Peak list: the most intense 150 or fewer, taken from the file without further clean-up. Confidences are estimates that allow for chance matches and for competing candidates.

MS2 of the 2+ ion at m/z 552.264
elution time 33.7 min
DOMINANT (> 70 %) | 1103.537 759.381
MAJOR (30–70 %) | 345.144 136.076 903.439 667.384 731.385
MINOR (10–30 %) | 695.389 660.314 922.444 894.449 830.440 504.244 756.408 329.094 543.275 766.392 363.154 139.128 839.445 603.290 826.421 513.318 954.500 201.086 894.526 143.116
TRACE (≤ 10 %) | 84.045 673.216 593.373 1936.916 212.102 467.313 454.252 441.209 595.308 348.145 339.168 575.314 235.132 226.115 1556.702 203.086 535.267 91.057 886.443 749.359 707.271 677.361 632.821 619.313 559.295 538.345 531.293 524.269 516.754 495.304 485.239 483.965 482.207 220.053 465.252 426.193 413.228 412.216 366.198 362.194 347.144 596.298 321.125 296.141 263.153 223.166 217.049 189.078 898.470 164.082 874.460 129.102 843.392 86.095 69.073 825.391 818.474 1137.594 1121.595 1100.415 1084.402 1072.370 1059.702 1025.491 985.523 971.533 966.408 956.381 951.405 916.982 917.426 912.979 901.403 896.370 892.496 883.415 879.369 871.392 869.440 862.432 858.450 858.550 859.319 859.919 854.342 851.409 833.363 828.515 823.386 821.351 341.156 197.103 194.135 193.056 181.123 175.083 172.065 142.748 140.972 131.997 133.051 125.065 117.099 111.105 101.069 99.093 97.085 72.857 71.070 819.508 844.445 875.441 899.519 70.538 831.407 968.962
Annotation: y2 at 345.14, y6 at 756.41, y7 at 903.44, b2 at 201.09, b5 at 603.29, b6 at 660.31, b7 at 759.38, b8 at 922.44, y7-CH4SO at 839.45, b8-CH4SO at 858.45, a7 at 731.39, a8 at 894.45, immonium E-H2O at 84.05, immonium Y at 136.08
Best match: AEM(+15.99)RVGVYY
Match confidence: 99%
Modified residues: oxidation on M3; Molecular formula: C49H74N12O15S; Intensity explained: 31%; Protein match: Translocation protein SEC62 (SEC62, Q99442); Position in protein: 218-226; Taxon: Homo sapiens; Order not shown by the fragments: A1-E2, R4-V5

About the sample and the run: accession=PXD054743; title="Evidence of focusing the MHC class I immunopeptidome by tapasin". The biological source of the sample is Homo sapiens. Recorded for this sample: strain: LCL 721.220; material: B-lymphoblast cell line; genotype: HLA-B*44:02 with tapasin; extract: MHC class I immunoaffinity purified peptides, acid eluted; fraction: 6. No protease digestion was performed before the peptides were measured. Recorded on TripleTOF 5600.